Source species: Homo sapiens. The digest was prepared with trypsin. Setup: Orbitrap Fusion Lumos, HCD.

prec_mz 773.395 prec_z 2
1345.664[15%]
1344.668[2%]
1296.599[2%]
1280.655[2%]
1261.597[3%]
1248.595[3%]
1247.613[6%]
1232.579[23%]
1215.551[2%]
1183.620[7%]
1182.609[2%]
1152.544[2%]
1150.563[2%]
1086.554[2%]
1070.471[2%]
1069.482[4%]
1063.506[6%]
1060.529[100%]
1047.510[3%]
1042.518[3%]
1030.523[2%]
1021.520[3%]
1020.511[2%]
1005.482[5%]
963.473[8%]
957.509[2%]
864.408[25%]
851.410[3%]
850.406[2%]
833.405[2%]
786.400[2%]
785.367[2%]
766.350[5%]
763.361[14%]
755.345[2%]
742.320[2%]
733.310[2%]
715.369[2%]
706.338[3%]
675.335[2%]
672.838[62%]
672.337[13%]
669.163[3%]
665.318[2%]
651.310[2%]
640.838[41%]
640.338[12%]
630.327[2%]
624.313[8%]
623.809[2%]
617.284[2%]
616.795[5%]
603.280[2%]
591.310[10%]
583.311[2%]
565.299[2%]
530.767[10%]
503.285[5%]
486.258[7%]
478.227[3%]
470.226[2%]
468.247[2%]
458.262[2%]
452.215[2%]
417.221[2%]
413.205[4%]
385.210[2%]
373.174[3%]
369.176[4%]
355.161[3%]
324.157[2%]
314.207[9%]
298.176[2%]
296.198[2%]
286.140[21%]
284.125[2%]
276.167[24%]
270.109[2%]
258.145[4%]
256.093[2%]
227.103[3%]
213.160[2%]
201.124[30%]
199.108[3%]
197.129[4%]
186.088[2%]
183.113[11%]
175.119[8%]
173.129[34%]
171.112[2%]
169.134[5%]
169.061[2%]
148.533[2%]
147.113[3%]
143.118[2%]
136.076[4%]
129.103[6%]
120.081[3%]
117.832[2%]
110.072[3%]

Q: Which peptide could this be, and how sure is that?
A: TVLD[Carbamidomethyl]PVTGDLSDTR - 90%

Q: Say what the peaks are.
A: 169.134 internal-PV-CO; 173.129 a2; 175.119 y1; 183.113 b2-H2O; 197.129 internal-PV; 201.124 b2; 213.160 internal-VL; 258.145 internal-VTG; 270.109 internal-D[Carbamidomethyl]P; 276.167 y2; 286.140 internal-LD[Carbamidomethyl]; 296.198 b3-H2O; 298.176 internal-PVT; 314.207 b3; 369.176 internal-D[Carbamidomethyl]PV; 373.174 y7-H2O^2; 385.210 internal-VLD[Carbamidomethyl]; 458.262 a4; 468.247 b4-H2O; 470.226 internal-D[Carbamidomethyl]PVT; 478.227 y4; 486.258 b4; 530.767 y10^2; 565.299 b5-H2O; 583.311 b5; 591.310 y5; 616.795 y11^2; 706.338 y6; 763.361 y7; 864.408 y8; 963.473 y9; 1042.518 y10-H2O; 1060.529 y10; 1215.551 y11-NH3; 1232.579 y11; 1345.664 y12